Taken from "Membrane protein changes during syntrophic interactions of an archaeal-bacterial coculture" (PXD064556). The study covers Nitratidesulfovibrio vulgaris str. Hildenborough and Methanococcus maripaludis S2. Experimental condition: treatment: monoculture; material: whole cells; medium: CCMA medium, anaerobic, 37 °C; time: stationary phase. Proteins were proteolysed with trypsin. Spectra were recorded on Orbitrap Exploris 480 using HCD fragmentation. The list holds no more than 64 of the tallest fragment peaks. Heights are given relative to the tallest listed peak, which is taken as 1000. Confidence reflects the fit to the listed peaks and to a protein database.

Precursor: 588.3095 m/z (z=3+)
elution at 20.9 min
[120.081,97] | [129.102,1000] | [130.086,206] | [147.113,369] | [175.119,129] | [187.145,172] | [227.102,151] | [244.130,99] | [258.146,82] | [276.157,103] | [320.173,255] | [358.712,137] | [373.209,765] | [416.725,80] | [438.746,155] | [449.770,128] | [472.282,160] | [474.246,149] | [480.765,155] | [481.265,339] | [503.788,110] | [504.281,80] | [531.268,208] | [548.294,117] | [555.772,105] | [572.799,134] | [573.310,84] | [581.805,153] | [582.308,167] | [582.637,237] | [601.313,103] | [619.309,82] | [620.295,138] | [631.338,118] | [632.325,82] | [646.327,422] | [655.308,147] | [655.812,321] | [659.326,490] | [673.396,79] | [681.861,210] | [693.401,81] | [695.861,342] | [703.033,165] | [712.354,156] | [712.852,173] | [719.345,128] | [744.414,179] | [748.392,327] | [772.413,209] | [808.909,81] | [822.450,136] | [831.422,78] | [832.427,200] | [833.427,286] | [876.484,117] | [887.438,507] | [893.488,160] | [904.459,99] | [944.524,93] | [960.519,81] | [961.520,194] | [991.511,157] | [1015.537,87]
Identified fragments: 147.113: y1 +K; 276.157: y2 +E; 373.209: y3 +P; 472.282: y4 +V; 748.392: y6 +FE; 876.484: y7 +K; 438.746: y7^2; 991.511: y8 +D; 320.173: b2 +RY; 474.246: b4 +PG; 531.268: b5 +G; 659.326: b6 +Q; 772.413: b7 +L; 887.438: b8 +D; 1015.537: b9 +K; 581.805: b10^2 +F; 646.327: b11^2 +E; 695.861: b12^2 +V; 808.909: b14^2 +PE; 129.102: y1-H2O; 130.086: y1-NH3; 258.146: y2-H2O; 572.799: b10-H2O^2; 744.414: a7; 582.308: precursor-H2O^3; 582.637: precursor-NH3^3; 227.102: internal PE; 244.130: internal DK; 504.281: internal LDKF; 120.081: F immonium
What it could be:
1. RYPGGQLDKFEVPEK (99%)
Formula: C80H123N21O24 | Share of listed intensity explained: 61% | Cleavages seen: 12 of 14 | Neutral mass: 1761.907 Da